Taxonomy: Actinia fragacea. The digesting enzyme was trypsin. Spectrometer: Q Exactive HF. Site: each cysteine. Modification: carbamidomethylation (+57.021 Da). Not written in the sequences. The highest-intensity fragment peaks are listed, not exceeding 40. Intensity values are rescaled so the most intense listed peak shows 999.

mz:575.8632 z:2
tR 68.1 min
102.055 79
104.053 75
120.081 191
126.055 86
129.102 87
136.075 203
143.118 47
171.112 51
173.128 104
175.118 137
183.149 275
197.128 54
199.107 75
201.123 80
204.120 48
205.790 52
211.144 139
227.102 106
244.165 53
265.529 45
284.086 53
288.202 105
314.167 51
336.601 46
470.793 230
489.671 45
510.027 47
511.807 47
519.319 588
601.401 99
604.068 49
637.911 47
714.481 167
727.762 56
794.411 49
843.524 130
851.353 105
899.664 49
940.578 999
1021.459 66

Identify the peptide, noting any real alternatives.
1) LPPEITLVLR: 99%

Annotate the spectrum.
102.06: imm. E
175.12: y1
183.15: a2
199.11: internal PE-CO
211.14: b2
227.10: internal PE
288.20: y2
470.79: y8(2+)
519.32: y9(2+)
601.40: y5
714.48: y6
843.52: y7
940.58: y8

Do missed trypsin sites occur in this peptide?
None were missed.

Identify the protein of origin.
Titin-like isoform X3 (LOC116288075, A0A6P8HDK5, Actinia tenebrosa), residues 11658 to 11667.

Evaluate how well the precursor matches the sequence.
The theoretical m/z is 575.8633, which gives an error of -0.3 ppm.

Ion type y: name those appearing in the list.
y1, y2, y5, y6, y7, y8 and y9.